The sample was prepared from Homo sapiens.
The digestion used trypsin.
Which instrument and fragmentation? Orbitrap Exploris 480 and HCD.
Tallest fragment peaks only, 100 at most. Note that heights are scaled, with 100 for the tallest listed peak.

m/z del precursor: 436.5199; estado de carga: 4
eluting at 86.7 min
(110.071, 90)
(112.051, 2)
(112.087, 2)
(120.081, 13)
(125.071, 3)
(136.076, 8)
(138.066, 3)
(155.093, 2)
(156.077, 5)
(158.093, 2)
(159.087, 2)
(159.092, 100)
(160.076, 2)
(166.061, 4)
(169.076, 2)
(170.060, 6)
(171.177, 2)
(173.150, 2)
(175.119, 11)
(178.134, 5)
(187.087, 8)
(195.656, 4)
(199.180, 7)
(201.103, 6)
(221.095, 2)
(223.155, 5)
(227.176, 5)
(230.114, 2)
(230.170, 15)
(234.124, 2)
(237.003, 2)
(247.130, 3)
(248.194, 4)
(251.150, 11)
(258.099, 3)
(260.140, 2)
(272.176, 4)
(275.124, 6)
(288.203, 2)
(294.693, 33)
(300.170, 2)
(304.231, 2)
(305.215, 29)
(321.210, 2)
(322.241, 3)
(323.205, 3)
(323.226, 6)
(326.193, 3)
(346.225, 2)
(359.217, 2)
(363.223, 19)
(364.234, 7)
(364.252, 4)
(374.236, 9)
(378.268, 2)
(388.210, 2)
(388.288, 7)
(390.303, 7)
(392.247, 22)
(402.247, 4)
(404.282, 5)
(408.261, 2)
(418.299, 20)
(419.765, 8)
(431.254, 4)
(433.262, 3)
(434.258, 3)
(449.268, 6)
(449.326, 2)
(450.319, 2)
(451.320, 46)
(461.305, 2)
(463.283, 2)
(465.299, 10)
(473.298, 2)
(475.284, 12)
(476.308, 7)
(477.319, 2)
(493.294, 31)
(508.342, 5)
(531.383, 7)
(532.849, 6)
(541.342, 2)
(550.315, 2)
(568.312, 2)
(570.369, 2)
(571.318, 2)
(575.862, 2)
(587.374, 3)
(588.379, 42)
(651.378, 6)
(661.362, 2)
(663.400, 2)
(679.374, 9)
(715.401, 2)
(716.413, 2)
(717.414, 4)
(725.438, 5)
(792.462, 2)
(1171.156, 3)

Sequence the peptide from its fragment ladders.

Neutral precursor mass: 1742.050 Da, from m/z 436.5199 at charge 4+.

y fragments, read from the C-terminus, starting with one water and one proton (19.018):
y1 451.320: +432.302 = K(+304.21)
y2 588.379: +137.059 = H
y3 725.438: +137.059 = H
Interval from the last y ion to the full peptide (MH+): 1017.62 = a gap, left open

Starting from a proton (1.007), the b series reads from the N-terminus:
b1 392.247: +391.240 = S with the terminal +304.21
b2 493.294: +101.047 = T
b3 679.374: +186.080 = W
b4 792.462: +113.088 = L/I

Joining the ladders at b 792.462 and y 725.438: 226.17 = a mass that would fit L/I + L/I

These singly charged ions give only part of the sequence: (+304.21)-STWL[226.17 Da]HHK(+304.21). Each L may be isoleucine.

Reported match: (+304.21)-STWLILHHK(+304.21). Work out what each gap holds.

- IL: calculated 226.168, observed 226.17
The peptide's calculated mass is 1742.049 Da.

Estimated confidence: 99%
Annotated peaks: 110.07 imm. H | 159.09 imm. W | 199.18 internal-LI-CO | 223.16 internal-LH-CO | 227.18 internal-LI | 247.13 internal-HH-CO | 251.15 internal-LH | 272.18 internal-WL-CO | 275.12 internal-HH | 294.69 y2 2+ | 300.17 internal-WL | 305.22 tag ion | 363.22 y3 2+ | 364.23 internal-ILH | 364.25 a1 | 388.21 internal-LHH | 392.25 b1 | 419.77 y4 2+ | 451.32 y1 | 465.30 a2 | 475.28 b2-H2O | 476.31 y5 2+ | 477.32 internal-LILH | 493.29 b2 | 532.85 y6 2+ | 570.37 y2-H2O | 588.38 y2 | 651.38 a3 | 661.36 b3-H2O | 679.37 b3 | 725.44 y3 | 792.46 b4